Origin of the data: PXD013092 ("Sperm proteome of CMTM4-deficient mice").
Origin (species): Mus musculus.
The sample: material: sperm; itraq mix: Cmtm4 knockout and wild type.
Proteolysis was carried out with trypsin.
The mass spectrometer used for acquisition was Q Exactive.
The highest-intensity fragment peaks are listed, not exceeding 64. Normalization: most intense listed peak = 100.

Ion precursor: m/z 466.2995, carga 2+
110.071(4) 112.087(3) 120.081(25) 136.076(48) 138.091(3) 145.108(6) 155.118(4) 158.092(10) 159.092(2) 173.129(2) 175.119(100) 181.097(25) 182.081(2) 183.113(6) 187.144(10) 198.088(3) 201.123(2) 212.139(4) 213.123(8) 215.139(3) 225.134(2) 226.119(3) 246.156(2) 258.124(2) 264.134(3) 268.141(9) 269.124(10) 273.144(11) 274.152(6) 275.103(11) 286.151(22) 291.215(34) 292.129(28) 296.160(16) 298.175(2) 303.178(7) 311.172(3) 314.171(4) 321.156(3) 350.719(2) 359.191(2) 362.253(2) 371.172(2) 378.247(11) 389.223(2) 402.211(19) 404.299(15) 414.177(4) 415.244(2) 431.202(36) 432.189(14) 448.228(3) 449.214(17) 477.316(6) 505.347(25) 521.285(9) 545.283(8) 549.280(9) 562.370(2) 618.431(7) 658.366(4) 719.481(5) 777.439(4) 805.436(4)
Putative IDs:
- [Acetyl]-AVTITLK[iTRAQ4plex] [99%]
Formula: C40[13C]3H78N9[15N]O12 | Calculated monoisotopic mass: 930.5872 Da | Observed mass: 930.584 Da | Residues whose order the peaks leave open: A1-V2
Labelled peaks:
whole tag: 145.108
b2: 213.123
y1: 291.215
b3-H2O: 296.160
b3: 314.171
y2: 404.299
y3: 505.347
y4: 618.431
y5: 719.481